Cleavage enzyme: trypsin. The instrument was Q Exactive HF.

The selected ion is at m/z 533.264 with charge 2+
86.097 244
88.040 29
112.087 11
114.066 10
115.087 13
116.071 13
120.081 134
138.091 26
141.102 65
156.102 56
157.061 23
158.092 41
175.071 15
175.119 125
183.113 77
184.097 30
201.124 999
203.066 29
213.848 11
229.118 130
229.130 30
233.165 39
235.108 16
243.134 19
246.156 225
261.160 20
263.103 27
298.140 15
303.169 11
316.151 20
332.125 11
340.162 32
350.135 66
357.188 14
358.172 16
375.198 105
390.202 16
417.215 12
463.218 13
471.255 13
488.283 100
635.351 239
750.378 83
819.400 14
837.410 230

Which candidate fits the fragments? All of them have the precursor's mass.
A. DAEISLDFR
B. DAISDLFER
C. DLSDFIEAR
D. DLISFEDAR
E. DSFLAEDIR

The answer is C, DLSDFIEAR. How many b and y ions match? 1 for A, 1 for B, 9 for C, 4 for D and 4 for E.

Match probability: 99%
Peak identities:
- 86.097: imm(L/I)
- 88.040: a1+
- 112.087: imm(R-NH3)
- 120.081: imm(F)
- 158.092: y1-NH3+
- 175.071: int(SD-CO)
- 175.119: y1+
- 201.124: a2+
- 203.066: int(SD)
- 229.118: b2+
- 229.130: y2-NH3+
- 233.165: int(FI-CO)
- 235.108: int(DF-CO)
- 243.134: int(IE)
- 246.156: y2+
- 261.160: int(FI)
- 263.103: int(DF)
- 298.140: b3-H2O+
- 316.151: b3+
- 332.125: int(SDF-H2O)
- 350.135: int(SDF)
- 357.188: y3-H2O+
- 358.172: y3-NH3+
- 375.198: y3+
- 390.202: int(FIE)
- 463.218: int(LSDF)
- 471.255: y4-NH3+
- 488.283: y4+
- 635.351: y5+
- 750.378: y6+
- 819.400: y7-H2O+
- 837.410: y7+